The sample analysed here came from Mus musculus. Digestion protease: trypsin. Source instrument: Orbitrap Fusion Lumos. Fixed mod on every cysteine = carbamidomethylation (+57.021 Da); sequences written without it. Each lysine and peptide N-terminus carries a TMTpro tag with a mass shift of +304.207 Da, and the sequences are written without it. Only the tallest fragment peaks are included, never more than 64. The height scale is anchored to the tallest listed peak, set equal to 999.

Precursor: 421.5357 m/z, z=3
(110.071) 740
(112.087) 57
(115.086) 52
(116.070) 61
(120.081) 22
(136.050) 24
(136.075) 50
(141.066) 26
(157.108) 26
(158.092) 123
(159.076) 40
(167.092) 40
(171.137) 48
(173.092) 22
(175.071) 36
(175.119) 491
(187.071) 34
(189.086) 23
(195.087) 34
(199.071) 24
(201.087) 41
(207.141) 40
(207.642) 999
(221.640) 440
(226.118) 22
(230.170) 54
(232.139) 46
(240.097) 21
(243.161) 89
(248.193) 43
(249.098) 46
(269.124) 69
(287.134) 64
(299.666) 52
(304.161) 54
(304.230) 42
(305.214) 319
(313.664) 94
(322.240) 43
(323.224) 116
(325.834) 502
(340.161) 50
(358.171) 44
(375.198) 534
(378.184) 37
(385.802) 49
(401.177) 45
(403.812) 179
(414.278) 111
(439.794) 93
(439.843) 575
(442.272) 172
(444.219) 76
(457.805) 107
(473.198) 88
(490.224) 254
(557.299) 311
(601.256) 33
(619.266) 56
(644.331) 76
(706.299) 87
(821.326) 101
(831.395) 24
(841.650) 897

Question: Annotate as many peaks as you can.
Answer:
  175.119 y1
  304.161 y2
  375.198 y3
  490.224 y4
  619.266 y5
  706.299 y6
  821.326 y7
  442.272 b1
  221.640 b1++
  557.299 b2
  644.331 b3
  157.108 y1-H2O
  158.092 y1-NH3
  287.134 y2-NH3
  358.171 y3-NH3
  473.198 y4-NH3
  601.256 y5-H2O
  313.664 b3-H2O++
  378.184 b4-H2O++
  414.278 a1
  159.076 int. N(+0.98)A-CO
  173.092 int. AE-CO
  187.071 int. N(+0.98)A
  201.087 int. AE
  110.071 Imm-H
  112.087 Imm-R-NH3
  305.214 whole tag

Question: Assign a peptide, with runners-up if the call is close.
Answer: HDSEN(+0.98)AER
Confidence: 0.99
Also possible: -